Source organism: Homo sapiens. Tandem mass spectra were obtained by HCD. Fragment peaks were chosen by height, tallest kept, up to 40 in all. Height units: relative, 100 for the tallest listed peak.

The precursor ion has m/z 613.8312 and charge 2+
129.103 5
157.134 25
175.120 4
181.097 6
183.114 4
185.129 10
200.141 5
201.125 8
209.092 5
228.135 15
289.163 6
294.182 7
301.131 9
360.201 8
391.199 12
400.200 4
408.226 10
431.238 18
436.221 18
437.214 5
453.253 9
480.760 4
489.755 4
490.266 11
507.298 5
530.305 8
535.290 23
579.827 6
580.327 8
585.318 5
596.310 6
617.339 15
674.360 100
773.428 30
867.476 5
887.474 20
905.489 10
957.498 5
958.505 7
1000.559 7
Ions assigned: 175.120 = y1 +R | 289.163 = y3 +GG | 360.201 = y4 +A | 431.238 = y5 +A | 530.305 = y6 +V | 617.339 = y7 +S | 674.360 = y8 +G | 773.428 = y9 +V | 887.474 = y10 +N | 1000.559 = y11 +L | 209.092 = b2-H2O | 436.221 = b4-H2O | 535.290 = b5-H2O | 200.141 = int(LN-CO) | 228.135 = int(LN)
Candidate sequences: {"EPLNVGSVAAGGR": "confident"}
Modified residues: none | Elemental formula: C51H87N17O18 | Theoretical neutral mass: 1225.6415 Da | Bond coverage: 10 of 12 | Source protein: Histidine--tRNA ligase, mitochondrial (HARS2, P49590) | Neutral mass: 1225.648 Da | Stretches of unproven order: E1-P2